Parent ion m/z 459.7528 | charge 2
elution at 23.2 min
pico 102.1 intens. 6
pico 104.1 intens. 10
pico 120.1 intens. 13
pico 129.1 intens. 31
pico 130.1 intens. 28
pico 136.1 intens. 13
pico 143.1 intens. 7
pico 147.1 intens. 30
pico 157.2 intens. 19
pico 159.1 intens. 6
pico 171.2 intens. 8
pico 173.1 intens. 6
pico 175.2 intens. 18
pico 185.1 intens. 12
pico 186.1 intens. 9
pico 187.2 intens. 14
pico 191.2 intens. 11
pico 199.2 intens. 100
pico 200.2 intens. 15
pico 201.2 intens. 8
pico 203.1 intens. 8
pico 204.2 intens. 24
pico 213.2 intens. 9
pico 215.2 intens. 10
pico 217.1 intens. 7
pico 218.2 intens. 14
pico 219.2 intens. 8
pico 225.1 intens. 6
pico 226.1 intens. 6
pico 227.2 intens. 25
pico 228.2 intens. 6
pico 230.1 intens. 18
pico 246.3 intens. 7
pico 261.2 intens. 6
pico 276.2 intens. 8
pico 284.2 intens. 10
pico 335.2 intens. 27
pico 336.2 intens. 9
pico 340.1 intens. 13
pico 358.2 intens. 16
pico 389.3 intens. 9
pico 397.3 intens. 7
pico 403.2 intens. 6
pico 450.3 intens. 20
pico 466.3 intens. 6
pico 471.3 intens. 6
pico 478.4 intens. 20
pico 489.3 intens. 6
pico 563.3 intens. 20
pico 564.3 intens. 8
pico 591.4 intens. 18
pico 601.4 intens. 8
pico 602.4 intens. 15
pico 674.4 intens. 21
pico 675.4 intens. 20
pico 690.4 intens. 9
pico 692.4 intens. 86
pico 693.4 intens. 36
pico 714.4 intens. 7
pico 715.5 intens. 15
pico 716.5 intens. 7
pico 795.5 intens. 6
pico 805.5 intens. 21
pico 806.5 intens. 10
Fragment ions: 104.1 imm M, 129.1 y(1)-H2O, 147.1 y(1), 199.2 a(2), 204.2 y(2), 227.2 b(2), 335.2 y(3), 403.2 y(7)^2+, 450.3 y(4), 563.3 y(5), 564.3 y(5) iso1, 674.4 y(6)-H2O, 692.4 y(6), 693.4 y(6) iso1, 715.5 b(6), 716.5 b(6) iso1, 805.5 y(7), 806.5 y(7) iso1
Leading candidate: LIELDMGK
Estimated probability: 0.99
Other candidates: none in contention
Molecular formula: C40H71N9O13S
Calculated mass: 917.4892 Da
Precursor error: +2.0 ppm
Bonds covered: 7 of 7
Protein match: Phosphoglycerate mutase (Nmar_0181, A9A1V6)
Position in protein: 81-88
Taxon: Nitrosopumilus maritimus
Measured neutral mass: 917.491 Da
Order not shown by the fragments: none

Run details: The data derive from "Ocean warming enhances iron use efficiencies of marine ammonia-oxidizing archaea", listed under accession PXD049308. In terms of species, the sample is from Nitrosopumilus maritimus SCM1. Sample details: strain: SCM1; material: whole cells; medium: trace metal clean medium with 1 mM ammonia. Digestion enzyme: trypsin. Note that the instrument was Orbitrap Fusion. The fragment scans are low resolution (about ±0.5 m/z).